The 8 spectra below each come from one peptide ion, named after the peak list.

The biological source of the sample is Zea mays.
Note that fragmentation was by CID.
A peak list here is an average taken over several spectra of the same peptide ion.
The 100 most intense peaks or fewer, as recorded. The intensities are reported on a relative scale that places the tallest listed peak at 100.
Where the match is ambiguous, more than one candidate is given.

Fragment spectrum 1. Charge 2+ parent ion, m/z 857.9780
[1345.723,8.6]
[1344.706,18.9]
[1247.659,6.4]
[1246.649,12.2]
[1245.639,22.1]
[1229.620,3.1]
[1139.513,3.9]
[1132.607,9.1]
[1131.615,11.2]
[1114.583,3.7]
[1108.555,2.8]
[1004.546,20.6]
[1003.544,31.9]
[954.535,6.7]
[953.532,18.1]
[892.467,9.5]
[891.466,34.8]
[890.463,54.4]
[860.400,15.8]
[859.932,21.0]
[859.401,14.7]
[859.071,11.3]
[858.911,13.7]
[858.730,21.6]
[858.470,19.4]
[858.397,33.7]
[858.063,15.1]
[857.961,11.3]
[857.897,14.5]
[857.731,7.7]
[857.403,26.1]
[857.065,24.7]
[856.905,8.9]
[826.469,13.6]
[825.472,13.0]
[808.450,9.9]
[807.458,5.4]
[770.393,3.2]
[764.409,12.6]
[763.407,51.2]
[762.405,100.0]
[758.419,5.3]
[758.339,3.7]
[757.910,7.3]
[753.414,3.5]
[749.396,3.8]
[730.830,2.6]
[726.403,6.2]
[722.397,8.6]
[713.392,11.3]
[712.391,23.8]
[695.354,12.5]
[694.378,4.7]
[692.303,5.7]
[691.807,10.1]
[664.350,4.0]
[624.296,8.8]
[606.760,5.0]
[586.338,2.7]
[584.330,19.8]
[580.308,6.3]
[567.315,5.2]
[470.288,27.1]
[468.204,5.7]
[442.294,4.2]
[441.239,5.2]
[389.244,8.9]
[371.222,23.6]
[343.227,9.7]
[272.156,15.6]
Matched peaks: 389.24 -> y3 | 762.41 -> y6 | 890.46 -> y7 | 1003.54 -> y8 | 1131.62 -> y9 | 1245.64 -> y10 | 1344.71 -> y11 | 722.40 -> y12^2+ | 757.91 -> y13^2+ | 272.16 -> b3 | 371.22 -> b4 | 470.29 -> b5 | 584.33 -> b6 | 712.39 -> b7 | 825.47 -> b8 | 953.53 -> b9 | 1114.58 -> y9-NH3 | 664.35 -> y11-NH3^2+ | 749.40 -> y13-NH3^2+ | 567.32 -> b6-NH3 | 694.38 -> b7-H2O | 695.35 -> b7-NH3 | 807.46 -> b8-H2O | 808.45 -> b8-NH3 | 343.23 -> a4 | 442.29 -> a5 | 857.96 -> precursor^2+ | 441.24 -> int VVNQ | 713.39 -> b7 13C | 758.42 -> y13^2+ 13C | 763.41 -> y6 13C | 764.41 -> y6 13C2 | 826.47 -> b8 13C | 858.47 -> precursor^2+ 13C | 891.47 -> y7 13C | 892.47 -> y7 13C2 | 954.54 -> b9 13C | 1004.55 -> y8 13C | 1132.61 -> y9 13C | 1246.65 -> y10 13C | 1247.66 -> y10 13C2 | 1345.72 -> y11 13C
Best match: SLAVVNQIQPEFTIR
ID confidence: very strong
Not ruled out: none found
Explained intensity: 70%

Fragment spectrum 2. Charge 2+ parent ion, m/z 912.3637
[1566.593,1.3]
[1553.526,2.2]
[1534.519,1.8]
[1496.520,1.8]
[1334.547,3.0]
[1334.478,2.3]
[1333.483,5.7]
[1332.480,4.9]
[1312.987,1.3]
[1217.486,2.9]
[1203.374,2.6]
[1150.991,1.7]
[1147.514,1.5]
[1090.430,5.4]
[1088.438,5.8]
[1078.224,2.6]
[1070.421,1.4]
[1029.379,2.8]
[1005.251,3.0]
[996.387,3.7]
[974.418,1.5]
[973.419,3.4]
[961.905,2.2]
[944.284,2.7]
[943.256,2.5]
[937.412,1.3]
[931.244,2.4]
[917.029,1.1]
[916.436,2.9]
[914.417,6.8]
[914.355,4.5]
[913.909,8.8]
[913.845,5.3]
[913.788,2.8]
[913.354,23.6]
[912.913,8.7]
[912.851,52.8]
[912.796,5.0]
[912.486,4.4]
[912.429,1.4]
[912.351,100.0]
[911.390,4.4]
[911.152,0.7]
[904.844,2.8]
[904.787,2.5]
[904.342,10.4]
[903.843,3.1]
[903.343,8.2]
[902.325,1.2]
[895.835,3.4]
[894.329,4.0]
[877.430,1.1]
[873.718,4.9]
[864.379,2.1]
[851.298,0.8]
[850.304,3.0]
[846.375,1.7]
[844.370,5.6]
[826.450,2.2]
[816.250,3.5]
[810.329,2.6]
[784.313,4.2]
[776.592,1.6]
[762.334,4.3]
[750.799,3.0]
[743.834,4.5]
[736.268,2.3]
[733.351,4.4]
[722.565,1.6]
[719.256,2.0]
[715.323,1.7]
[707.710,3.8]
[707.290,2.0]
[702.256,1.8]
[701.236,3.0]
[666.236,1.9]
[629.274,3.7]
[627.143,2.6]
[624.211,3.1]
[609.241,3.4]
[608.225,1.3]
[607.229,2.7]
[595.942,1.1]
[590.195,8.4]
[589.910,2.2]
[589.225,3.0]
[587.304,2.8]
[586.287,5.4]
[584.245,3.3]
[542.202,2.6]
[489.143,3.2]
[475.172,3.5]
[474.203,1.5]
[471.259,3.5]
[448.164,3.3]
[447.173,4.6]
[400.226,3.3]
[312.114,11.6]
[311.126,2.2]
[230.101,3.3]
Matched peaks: 400.23 -> y3 | 471.26 -> y4 | 586.29 -> y5 | 715.32 -> y6 | 844.37 -> y7 | 973.42 -> y8 | 1088.44 -> y9 | 1217.49 -> y10 | 609.24 -> y10^2+ | 1332.48 -> y11 | 1566.59 -> y13 | 607.23 -> b5 | 736.27 -> b6 | 1070.42 -> y9-H2O | 311.13 -> b3-H2O | 312.11 -> b3-NH3 | 475.17 -> b4-NH3 | 589.23 -> b5-H2O | 590.20 -> b5-NH3 | 1534.52 -> b13-H2O | 903.34 -> precursor-H2O^2+ | 912.35 -> precursor^2+ | 489.14 -> int DEDE | 608.23 -> b5 13C | 903.84 -> precursor-H2O^2+ 13C | 974.42 -> y8 13C | 1333.48 -> y11 13C | 1334.48 -> y11 13C2
Best match: QEAYDEDEEEDAQPR
ID confidence: very strong
Not ruled out: none found
Explained intensity: 41%

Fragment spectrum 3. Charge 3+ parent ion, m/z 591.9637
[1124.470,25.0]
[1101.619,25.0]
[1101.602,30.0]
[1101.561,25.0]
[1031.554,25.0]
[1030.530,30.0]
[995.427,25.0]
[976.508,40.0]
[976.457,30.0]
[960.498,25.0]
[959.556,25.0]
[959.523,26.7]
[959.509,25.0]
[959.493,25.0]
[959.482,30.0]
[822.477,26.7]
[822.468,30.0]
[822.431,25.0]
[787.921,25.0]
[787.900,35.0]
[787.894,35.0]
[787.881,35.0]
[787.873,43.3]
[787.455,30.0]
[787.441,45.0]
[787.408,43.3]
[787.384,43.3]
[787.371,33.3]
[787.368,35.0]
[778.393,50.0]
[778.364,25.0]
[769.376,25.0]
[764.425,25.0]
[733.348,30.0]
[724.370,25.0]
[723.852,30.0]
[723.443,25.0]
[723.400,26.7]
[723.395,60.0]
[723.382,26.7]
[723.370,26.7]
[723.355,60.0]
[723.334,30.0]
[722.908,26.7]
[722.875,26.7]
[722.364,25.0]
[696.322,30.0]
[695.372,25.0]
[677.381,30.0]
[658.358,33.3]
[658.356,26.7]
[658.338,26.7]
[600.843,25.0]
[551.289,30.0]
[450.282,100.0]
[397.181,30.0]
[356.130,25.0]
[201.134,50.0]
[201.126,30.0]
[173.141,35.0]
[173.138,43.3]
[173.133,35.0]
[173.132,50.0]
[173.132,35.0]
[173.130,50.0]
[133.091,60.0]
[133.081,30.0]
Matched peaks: 450.28 -> y3 | 723.38 -> y6 | 822.43 -> y7 | 959.51 -> y8 | 1030.53 -> y9 | 1101.56 -> y10 | 551.29 -> y10^2+ | 600.84 -> y11^2+ | 658.34 -> y12^2+ | 722.88 -> y13^2+ | 787.38 -> y14^2+ | 201.13 -> b2 | 778.39 -> y14-H2O^2+ | 173.13 -> a2 | 960.50 -> y8 13C
Best match: SLEEDVAAHVTGDFRK
ID confidence: very strong
Not ruled out: none found
Explained intensity: 24%

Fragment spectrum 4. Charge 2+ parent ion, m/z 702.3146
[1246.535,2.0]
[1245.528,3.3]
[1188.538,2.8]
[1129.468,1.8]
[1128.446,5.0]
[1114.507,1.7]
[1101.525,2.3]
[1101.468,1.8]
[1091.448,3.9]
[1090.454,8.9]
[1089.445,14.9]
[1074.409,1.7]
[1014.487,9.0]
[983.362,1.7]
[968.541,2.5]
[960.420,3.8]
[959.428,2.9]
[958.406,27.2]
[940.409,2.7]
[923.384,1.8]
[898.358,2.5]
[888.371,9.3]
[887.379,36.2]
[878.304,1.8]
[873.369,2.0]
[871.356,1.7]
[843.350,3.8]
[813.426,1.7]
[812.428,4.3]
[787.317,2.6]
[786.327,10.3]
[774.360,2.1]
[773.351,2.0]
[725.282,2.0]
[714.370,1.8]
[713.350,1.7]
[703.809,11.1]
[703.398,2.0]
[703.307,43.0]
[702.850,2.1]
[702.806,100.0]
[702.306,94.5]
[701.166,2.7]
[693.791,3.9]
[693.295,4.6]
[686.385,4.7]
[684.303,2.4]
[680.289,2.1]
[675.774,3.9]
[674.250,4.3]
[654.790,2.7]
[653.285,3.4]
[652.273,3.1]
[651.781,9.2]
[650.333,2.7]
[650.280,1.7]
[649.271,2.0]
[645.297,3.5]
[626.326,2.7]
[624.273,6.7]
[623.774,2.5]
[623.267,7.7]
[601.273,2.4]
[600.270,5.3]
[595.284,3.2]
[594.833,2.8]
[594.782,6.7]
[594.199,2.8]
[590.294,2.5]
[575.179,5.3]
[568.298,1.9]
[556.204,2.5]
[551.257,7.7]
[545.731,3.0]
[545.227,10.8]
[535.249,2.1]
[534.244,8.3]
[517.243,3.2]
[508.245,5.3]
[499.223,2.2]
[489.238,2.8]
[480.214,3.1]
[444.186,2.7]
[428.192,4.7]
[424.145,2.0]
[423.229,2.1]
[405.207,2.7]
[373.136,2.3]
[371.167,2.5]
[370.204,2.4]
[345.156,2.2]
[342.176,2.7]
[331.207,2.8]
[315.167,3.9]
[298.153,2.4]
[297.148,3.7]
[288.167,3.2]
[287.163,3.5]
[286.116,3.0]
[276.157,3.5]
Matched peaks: 276.16 -> y2 | 405.21 -> y3 | 534.24 -> y4 | 649.27 -> y5 | 786.33 -> y6 | 887.38 -> y7 | 444.19 -> y7^2+ | 958.41 -> y8 | 1089.45 -> y9 | 545.23 -> y9^2+ | 1188.54 -> y10 | 594.78 -> y10^2+ | 1245.53 -> y11 | 623.27 -> y11^2+ | 651.78 -> y12^2+ | 315.17 -> b4 | 517.24 -> b6 | 1128.45 -> b11 | 940.41 -> y8-H2O | 297.15 -> b4-H2O | 428.19 -> b5-H2O | 499.22 -> b6-H2O | 600.27 -> b7-H2O | 287.16 -> a4 | 489.24 -> a6 | 693.30 -> precursor-H2O^2+ | 702.31 -> precursor^2+ | 345.16 -> int GGVM | 535.25 -> y4 13C | 545.73 -> y9^2+ 13C | 595.28 -> y10^2+ 13C | 601.27 -> b7-H2O 13C | 623.77 -> y11^2+ 13C | 650.28 -> y5 13C | 652.27 -> y12^2+ 13C | 693.79 -> precursor-H2O^2+ 13C | 702.81 -> precursor^2+ 13C | 703.31 -> precursor^2+ 13C2 | 703.81 -> precursor^2+ 13C3 | 888.37 -> y7 13C | 1090.45 -> y9 13C | 1091.45 -> y9 13C2 | 1129.47 -> b11 13C | 1246.54 -> y11 13C
Best match: TGGVMATHDEETR
ID confidence: very strong
Not ruled out: none found
Explained intensity: 75%

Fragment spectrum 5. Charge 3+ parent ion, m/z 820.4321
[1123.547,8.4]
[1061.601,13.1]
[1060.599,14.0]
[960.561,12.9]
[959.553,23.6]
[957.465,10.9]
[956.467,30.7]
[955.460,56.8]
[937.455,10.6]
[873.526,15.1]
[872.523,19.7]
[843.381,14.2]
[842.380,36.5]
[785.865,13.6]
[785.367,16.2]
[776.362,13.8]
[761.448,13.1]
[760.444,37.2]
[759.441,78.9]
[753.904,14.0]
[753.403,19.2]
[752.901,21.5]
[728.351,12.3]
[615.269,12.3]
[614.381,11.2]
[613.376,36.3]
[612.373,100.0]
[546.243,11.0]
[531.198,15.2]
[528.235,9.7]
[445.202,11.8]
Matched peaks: 612.37 -> y5 | 759.44 -> y6 | 872.52 -> y7 | 959.55 -> y8 | 1060.60 -> y9 | 752.90 -> y13^2+ | 531.20 -> b5 | 842.38 -> b8 | 955.46 -> b9 | 1123.55 -> b11 | 937.46 -> b9-H2O | 445.20 -> int PAFE | 546.24 -> int PAFET | 613.38 -> y5 13C | 614.38 -> y5 13C2 | 753.40 -> y13^2+ 13C | 753.90 -> y13^2+ 13C2 | 760.44 -> y6 13C | 761.45 -> y6 13C2 | 843.38 -> b8 13C | 873.53 -> y7 13C | 956.47 -> b9 13C | 957.47 -> b9 13C2 | 960.56 -> y8 13C | 1061.60 -> y9 13C
Best match: TGEQDPTLLPAFETSLFPVLQR
ID confidence: strong
Not ruled out: none found
Explained intensity: 89%

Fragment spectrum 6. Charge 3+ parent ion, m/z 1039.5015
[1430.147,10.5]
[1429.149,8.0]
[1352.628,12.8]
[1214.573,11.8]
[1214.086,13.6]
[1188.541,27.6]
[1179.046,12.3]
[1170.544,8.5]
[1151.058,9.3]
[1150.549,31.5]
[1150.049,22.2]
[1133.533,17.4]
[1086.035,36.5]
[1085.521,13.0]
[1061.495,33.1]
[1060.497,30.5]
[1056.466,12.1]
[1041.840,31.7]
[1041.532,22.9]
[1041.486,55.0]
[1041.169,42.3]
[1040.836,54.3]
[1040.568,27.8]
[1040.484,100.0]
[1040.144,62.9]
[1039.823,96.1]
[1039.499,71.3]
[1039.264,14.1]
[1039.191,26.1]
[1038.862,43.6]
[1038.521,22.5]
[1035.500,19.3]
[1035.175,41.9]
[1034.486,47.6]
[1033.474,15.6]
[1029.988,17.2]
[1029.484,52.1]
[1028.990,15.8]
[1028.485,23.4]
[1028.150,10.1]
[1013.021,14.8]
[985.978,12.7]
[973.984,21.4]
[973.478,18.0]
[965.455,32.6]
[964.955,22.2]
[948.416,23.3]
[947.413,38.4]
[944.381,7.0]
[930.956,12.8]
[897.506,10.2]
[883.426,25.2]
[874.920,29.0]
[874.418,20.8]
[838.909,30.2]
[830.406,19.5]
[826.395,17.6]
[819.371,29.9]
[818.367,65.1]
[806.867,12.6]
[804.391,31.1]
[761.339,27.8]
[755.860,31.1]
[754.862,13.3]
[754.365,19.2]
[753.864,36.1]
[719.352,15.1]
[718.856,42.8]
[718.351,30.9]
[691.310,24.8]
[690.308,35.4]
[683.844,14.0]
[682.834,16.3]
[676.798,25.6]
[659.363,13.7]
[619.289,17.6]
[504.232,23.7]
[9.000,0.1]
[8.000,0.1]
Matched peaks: 504.23 -> y5 | 690.31 -> y6 | 761.34 -> y7 | 818.37 -> y8 | 947.41 -> y9 | 1060.50 -> y10 | 1188.54 -> y11 | 619.29 -> b4 | 682.83 -> b11^2+ | 718.35 -> b12^2+ | 753.86 -> b13^2+ | 804.39 -> b14^2+ | 883.43 -> b16^2+ | 964.96 -> b17^2+ | 1085.52 -> b19^2+ | 1150.05 -> b20^2+ | 1214.09 -> b22^2+ | 1170.54 -> y11-H2O | 1029.48 -> b8-H2O | 838.91 -> b15-H2O^2+ | 874.42 -> b16-H2O^2+ | 874.92 -> b16-NH3^2+ | 1033.47 -> precursor-H2O^3+ | 1039.50 -> precursor^3+ | 691.31 -> y6 13C | 718.86 -> b12^2+ 13C | 719.35 -> b12^2+ 13C2 | 754.37 -> b13^2+ 13C | 754.86 -> b13^2+ 13C2 | 819.37 -> y8 13C | 948.42 -> y9 13C | 965.46 -> b17^2+ 13C | 1039.82 -> precursor^3+ 13C | 1040.14 -> precursor^3+ 13C2 | 1040.48 -> precursor^3+ 13C3 | 1061.50 -> y10 13C | 1150.55 -> b20^2+ 13C | 1151.06 -> b20^2+ 13C2 | 1214.57 -> b22^2+ 13C
Best match: REWFPPSFIFGAATSAYQIEGAWNEGGK
ID confidence: strong
Not ruled out: none found
Explained intensity: 59%

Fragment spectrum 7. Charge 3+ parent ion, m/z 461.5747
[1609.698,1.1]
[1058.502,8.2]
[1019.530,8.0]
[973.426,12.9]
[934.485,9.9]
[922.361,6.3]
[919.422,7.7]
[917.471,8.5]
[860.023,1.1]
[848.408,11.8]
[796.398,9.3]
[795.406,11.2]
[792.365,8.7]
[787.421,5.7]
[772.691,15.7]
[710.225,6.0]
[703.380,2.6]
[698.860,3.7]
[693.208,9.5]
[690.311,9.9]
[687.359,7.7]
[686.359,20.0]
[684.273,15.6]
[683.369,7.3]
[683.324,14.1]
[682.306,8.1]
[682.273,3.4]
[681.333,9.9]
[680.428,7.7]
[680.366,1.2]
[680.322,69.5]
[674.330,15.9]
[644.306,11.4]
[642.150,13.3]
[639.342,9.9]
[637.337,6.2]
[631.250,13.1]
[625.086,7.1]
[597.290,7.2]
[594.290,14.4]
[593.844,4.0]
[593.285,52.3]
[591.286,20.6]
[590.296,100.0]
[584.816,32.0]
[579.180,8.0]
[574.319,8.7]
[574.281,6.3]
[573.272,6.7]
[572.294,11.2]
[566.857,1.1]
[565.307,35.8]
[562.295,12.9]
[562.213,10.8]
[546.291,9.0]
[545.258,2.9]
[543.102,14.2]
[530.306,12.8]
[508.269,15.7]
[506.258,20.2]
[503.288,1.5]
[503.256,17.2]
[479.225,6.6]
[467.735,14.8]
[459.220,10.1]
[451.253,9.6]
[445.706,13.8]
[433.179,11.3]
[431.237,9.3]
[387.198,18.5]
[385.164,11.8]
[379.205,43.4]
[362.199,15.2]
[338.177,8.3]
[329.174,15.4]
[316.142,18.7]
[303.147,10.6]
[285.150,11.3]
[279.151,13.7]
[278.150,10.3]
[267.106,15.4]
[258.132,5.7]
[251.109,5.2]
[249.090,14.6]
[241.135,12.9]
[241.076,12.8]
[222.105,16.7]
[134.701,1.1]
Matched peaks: 278.15 -> y2 | 506.26 -> y4 | 593.29 -> y5 | 680.32 -> y6 | 379.21 -> b3 | 590.30 -> b5 | 703.38 -> b6 | 445.71 -> y8-NH3^2+ | 572.29 -> b5-H2O | 573.27 -> b5-NH3 | 686.36 -> b6-NH3 | 387.20 -> b7-NH3^2+ | 562.30 -> a5 | 316.14 -> int SDL | 594.29 -> y5 13C | 681.33 -> y6 13C | 687.36 -> b6-NH3 13C
Best match: QHLPNLSSDLMK
ID confidence: very strong
Not ruled out: none found
Explained intensity: 37%

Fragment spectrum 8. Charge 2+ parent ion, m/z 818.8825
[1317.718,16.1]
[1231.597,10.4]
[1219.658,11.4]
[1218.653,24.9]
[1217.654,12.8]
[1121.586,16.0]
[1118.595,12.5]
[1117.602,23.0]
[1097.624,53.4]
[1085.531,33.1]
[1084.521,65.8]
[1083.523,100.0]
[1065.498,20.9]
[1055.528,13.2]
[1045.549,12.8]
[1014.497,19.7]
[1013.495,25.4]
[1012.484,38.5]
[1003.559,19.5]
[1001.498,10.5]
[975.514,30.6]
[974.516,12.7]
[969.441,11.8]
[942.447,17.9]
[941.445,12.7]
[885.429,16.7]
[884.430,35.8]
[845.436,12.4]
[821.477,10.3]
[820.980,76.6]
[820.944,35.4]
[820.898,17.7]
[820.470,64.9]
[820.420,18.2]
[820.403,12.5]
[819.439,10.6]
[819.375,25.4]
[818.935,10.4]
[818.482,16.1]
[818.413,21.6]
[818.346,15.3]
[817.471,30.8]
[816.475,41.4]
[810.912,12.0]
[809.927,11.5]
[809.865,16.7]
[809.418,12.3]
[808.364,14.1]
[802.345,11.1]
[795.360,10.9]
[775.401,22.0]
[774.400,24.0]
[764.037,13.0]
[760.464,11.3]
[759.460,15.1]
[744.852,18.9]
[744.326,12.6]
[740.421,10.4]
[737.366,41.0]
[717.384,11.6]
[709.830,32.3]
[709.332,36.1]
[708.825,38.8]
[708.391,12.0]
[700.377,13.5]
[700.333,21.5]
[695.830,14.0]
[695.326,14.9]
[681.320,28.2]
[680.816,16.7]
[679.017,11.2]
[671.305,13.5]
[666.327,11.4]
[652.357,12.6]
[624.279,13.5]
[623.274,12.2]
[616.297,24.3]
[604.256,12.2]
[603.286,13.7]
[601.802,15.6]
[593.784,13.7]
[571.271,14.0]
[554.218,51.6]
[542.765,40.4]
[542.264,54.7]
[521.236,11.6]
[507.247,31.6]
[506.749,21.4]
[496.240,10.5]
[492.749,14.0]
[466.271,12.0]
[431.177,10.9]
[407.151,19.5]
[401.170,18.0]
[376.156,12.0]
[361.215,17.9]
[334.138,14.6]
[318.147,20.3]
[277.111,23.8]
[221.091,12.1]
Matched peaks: 221.09 -> y2 | 407.15 -> y4 | 554.22 -> y5 | 737.37 -> b7 | 884.43 -> b8 | 941.45 -> b9 | 1012.48 -> b10 | 506.75 -> b10^2+ | 1083.52 -> b11 | 542.26 -> b11^2+ | 708.83 -> b14^2+ | 1065.50 -> b11-H2O | 671.31 -> b13-H2O^2+ | 1055.53 -> a11 | 809.87 -> precursor-H2O^2+ | 334.14 -> int FEG | 542.77 -> b11^2+ 13C | 709.33 -> b14^2+ 13C | 709.83 -> b14^2+ 13C2 | 885.43 -> b8 13C | 1013.50 -> b10 13C | 1014.50 -> b10 13C2 | 1084.52 -> b11 13C | 1085.53 -> b11 13C2
Best match: SVAHVWGFGAAFEGAM
ID confidence: very strong
Not ruled out: none found
Explained intensity: 36%